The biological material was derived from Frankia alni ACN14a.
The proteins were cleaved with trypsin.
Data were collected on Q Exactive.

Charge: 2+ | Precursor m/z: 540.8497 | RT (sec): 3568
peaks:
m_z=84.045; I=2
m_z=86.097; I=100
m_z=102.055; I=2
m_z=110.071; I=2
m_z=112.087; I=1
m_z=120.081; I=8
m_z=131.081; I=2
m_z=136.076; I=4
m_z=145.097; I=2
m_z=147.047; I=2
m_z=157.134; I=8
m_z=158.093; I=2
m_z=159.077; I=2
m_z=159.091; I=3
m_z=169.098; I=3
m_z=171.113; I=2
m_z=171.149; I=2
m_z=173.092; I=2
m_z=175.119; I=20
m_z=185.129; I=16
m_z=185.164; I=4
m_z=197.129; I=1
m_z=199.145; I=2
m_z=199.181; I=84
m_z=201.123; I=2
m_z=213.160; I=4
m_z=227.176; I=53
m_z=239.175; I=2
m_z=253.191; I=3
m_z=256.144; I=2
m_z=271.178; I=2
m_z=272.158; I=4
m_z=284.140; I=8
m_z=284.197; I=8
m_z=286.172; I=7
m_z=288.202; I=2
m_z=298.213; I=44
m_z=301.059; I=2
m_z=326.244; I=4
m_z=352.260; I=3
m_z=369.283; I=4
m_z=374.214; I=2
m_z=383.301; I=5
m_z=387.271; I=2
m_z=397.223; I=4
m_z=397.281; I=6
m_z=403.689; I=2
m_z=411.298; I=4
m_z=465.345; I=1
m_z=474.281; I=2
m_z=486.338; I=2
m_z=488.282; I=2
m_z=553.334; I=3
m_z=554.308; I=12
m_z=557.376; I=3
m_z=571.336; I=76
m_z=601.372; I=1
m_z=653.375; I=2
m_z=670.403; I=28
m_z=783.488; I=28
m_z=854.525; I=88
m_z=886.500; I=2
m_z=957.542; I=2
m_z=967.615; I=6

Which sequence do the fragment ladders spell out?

For the precursor at m/z 540.8497 in charge state 2+, the neutral mass is 1079.685 Da.

y series, reading in from the C-terminus, initial value water plus a proton (19.018):
y1 175.119: +156.101 = R
y2 288.202: +113.083 = L/I
y3 474.281: +186.079 = W
y4 571.336: +97.055 = P
y5 670.403: +99.067 = V
y6 783.488: +113.085 = L/I
y7 854.525: +71.037 = A
y8 967.615: +113.090 = L/I
The whole peptide (MH+) lies 113.08 above the last y ion, matching L/I

b series, N-terminal end first, starting from the mass of a proton (1.007):
b2 227.176: +226.169 = tentatively L/I + L/I
b3 298.213: +71.037 = A
b4 411.298: +113.085 = L/I

The peptide in the match is LLALVPWLR, at 1079.686 Da by calculation. These steps cannot tell L from I.

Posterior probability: 0.99
Matched peaks:
| m/z | ion |
|---|---|
| 86.097 | Imm-L/I |
| 112.087 | Imm-R-NH3 |
| 157.134 | int LA-CO |
| 158.093 | y1-NH3 |
| 159.091 | Imm-W |
| 175.119 | y1 |
| 185.129 | int LA |
| 185.164 | int LV-CO |
| 197.129 | int VP |
| 199.181 | a2 |
| 213.160 | int LV |
| 227.176 | b2 |
| 256.144 | int PW-CO |
| 271.178 | y2-NH3 |
| 284.140 | int PW |
| 284.197 | int ALV |
| 286.172 | y4^2+ |
| 288.202 | y2 |
| 298.213 | b3 |
| 383.301 | a4 |
| 397.223 | int PWL |
| 397.281 | int LALV |
| 411.298 | b4 |
| 474.281 | y3 |
| 554.308 | y4-NH3 |
| 571.336 | y4 |
| 653.375 | y5-NH3 |
| 670.403 | y5 |
| 783.488 | y6 |
| 854.525 | y7 |
| 967.615 | y8 |
Likely co-fragmented peptide: SALLPAIADVDAVIVR [z=3] - b2 159.077, y3 387.271, y4 486.338, b6 553.334, y5 557.376, y8 886.500, y9 957.542